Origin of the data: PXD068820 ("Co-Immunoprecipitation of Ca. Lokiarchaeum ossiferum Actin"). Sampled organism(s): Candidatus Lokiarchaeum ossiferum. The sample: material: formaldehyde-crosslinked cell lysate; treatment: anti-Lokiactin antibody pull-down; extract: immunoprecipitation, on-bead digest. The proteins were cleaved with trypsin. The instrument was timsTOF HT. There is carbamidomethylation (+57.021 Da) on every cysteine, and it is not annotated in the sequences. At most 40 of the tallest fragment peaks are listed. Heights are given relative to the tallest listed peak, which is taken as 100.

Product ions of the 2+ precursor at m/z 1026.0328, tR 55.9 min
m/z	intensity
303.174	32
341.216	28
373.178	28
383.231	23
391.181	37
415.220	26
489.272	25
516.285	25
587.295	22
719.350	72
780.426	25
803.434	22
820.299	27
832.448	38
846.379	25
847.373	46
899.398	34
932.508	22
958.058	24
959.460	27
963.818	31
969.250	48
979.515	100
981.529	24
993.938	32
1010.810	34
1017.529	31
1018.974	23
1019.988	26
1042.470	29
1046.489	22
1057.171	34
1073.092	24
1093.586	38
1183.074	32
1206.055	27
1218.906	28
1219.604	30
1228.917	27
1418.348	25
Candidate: SVVETSNELIFIQSIDEK - good
Modifications: none | Theoretical neutral mass: 2050.0470 Da | Matched intensity: 33% | Taxon: Candidatus Lokiarchaeum
Fragment assignments: y8+ at 979.52; y6+ at 719.35; y7+ at 832.45; y3+ at 391.18; prec-NH3++ at 1017.53; b11+ at 1219.60; y3-H2O+ at 373.18; b9+ at 959.46; b4+ at 415.22; b8+ at 846.38